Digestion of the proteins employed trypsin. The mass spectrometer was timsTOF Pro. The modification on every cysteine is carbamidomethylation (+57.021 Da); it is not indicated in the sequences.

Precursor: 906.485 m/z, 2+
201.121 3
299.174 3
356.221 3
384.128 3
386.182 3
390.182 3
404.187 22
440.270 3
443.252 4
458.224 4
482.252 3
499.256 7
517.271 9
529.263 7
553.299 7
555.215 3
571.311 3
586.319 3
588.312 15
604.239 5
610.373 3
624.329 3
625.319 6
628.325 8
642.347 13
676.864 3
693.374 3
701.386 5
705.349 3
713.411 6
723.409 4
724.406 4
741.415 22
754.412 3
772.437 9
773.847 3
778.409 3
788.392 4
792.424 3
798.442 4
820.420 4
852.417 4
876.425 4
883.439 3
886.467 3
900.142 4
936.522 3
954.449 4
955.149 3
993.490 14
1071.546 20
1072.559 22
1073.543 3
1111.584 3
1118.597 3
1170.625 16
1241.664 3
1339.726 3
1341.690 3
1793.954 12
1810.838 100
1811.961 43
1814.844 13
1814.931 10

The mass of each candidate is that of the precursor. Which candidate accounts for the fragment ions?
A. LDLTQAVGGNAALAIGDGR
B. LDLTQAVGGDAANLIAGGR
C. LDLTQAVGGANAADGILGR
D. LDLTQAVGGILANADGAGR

LDLTQAVGGNAALAIGDGR, choice A.

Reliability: confident
Annotation:
- 201.121: a2
- 299.174: internal QAV
- 386.182: y4-H2O
- 404.187: y4
- 443.252: b4
- 458.224: internal DLTQ
- 499.256: y5-H2O
- 517.271: y5
- 553.299: b5-H2O
- 571.311: b5
- 588.312: y6
- 624.329: b6-H2O
- 625.319: b6-NH3
- 642.347: b6
- 701.386: y7
- 723.409: b7-H2O
- 741.415: b7
- 754.412: y8-H2O
- 772.437: y8
- 792.424: y17++
- 798.442: b8
- 1071.546: y12
- 1111.584: b12
- 1170.625: y13
- 1241.664: y14
- 1811.961: p